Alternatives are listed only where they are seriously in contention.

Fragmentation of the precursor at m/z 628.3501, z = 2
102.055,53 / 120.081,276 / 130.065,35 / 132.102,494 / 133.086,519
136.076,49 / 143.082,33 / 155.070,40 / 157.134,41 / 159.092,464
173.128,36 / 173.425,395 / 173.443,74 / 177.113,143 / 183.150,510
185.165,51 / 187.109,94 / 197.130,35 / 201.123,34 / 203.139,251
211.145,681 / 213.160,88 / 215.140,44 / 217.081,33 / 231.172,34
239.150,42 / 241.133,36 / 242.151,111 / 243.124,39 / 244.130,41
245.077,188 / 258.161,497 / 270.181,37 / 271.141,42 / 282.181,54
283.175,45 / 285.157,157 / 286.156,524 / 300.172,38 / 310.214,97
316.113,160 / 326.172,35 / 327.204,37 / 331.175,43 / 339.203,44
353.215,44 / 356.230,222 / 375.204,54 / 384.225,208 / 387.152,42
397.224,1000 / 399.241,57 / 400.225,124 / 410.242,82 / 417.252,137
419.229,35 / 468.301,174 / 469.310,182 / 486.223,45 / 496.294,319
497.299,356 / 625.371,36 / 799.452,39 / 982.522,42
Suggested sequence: GGIGVIQIDEAAL (fair)
Neutral mass: 1254.686 Da
Peak annotations: 132.10 is y1 | 203.14 is y2 | 285.16 is b4 | 384.23 is b5 | 625.37 is b7 | 982.52 is b10 | 356.23 is a5 | 102.06 is immonium E

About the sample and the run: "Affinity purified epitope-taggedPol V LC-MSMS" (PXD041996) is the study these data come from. The origin of the sample is Arabidopsis thaliana. Conditions of this sample: strain: T87 cell line; material: cultured cells; genotype: stably expressing 3xFLAG-10xHis-NRPE1 and GFP; extract: anti-FLAG affinity purified Pol V complex; medium: JPL3 medium. Digested with trypsin. The instrument was Q Exactive, and the fragmentation method was HCD.